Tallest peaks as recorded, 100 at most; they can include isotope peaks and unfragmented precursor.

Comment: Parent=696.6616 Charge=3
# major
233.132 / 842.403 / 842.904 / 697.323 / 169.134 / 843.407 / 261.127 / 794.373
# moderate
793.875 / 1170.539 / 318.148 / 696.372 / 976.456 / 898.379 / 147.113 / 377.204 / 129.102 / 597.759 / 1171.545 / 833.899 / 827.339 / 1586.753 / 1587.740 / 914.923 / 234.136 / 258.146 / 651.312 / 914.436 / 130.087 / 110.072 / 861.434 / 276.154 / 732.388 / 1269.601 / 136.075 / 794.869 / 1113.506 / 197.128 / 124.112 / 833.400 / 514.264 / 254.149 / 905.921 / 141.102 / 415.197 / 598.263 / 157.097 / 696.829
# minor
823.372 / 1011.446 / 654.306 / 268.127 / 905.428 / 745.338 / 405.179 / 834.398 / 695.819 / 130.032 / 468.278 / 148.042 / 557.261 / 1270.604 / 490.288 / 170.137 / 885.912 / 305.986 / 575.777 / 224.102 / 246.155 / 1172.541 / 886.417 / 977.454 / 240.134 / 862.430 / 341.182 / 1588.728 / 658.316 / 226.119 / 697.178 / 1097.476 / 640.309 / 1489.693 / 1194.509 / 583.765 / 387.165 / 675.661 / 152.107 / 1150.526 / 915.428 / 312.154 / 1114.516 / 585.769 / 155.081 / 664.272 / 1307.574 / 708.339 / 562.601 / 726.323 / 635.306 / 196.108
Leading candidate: M(+15.99)IGSPPGYVGHDEGGQLTEK, 0.99
Modifications: oxidation on M1
Elemental formula: C89H138N24O32S
Calculated monoisotopic mass: 2086.9630 Da
Precursor mass error: +0.0 ppm
Explained intensity: 68%
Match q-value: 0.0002
Organism: Clostridioides difficile
Residues the ladder does not order: M1-I2, G7-Y8, G14-Q16
Interpreted peaks: 147.113 y(1)+, 276.154 y(2)+, 377.204 y(3)+, 490.288 y(4)+, 732.388 y(7)+, 861.434 y(8)+, 976.456 y(9)+, 1113.506 y(10)+, 557.261 y(10)++, 1170.539 y(11)+, 585.769 y(11)++, 1269.601 y(12)+, 635.306 y(12)++, 1489.693 y(14)+, 1586.753 y(15)+, 793.875 y(15)++, 842.403 y(16)++, 885.912 y(17)++, 914.436 y(18)++, 261.127 b(2)+, 318.148 b(3)+, 405.179 b(4)+, 129.102 y(1)-H2O+, 130.087 y(1)-NH3+, 258.146 y(2)-H2O+, 833.400 y(16)-H2O++, 905.428 y(18)-H2O++, 197.128 b(2)-CH4SO+, 254.149 b(3)-CH4SO+, 341.182 b(4)-CH4SO+, 387.165 b(4)-H2O+, 233.132 a(2)+, 155.081 int PG, 157.097 int VG, 415.197 int PPGY, 514.264 int PPGYV, 110.072 H immonium, 136.075 Y immonium, 234.136 a(2)+ M+1, 794.373 y(15)++ M+1, 794.869 y(15)++ M+2, 833.899 y(16)-H2O++ M+1, 834.398 y(16)-H2O++ M+2, 842.904 y(16)++ M+1, 843.407 y(16)++ M+2, 886.417 y(17)++ M+1, 977.454 y(9)+ M+1, 1114.516 y(10)+ M+1, 1171.545 y(11)+ M+1, 1172.541 y(11)+ M+2, 1270.604 y(12)+ M+1

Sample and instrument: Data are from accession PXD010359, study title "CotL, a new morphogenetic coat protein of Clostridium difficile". This one is from Clostridioides difficile 630. Experimental condition: strain: 630; material: spores; extract: total spore proteins, urea 8 M. The protease here was trypsin. MS instrument: Q Exactive HF | fragmentation: HCD.